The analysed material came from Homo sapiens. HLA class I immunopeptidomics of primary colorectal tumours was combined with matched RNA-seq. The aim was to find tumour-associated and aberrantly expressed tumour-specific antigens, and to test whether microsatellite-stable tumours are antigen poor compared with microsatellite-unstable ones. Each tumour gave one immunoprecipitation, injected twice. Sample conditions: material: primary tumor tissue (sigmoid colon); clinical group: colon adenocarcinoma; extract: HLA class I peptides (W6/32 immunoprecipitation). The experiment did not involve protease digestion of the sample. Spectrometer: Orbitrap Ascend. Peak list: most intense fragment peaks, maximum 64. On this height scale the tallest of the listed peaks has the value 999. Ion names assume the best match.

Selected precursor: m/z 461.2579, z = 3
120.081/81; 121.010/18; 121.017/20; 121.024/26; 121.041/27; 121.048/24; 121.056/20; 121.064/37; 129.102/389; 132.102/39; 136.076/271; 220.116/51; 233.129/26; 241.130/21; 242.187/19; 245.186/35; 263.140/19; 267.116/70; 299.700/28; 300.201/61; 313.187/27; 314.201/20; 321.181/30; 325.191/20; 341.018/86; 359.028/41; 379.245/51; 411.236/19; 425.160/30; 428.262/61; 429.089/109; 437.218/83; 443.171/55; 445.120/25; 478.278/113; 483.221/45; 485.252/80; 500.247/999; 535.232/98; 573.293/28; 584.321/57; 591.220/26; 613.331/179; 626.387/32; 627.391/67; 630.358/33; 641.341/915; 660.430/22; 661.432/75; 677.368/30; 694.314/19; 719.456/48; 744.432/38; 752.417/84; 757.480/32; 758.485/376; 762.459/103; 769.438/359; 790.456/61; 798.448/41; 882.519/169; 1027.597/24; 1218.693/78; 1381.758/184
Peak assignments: y3 = 485.252 | y4 = 584.321 | y5 = 641.341 | y6 = 769.438 | y7 = 882.519 | b4 = 500.247 | b5 = 613.331 | b7 = 798.448 | y6-NH3 = 752.417 | b4-NH3 = 483.221 | p = 1381.758 | internal-IK = 242.187 | immonium F = 120.081 | immonium Y = 136.076
Peptide call: REVDIKGVFRY
Estimated probability: 99%
Bonds covered: 5 of 10 | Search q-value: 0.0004 | Taxon: Homo sapiens | Order not shown by the fragments: R1-D4, F9-Y11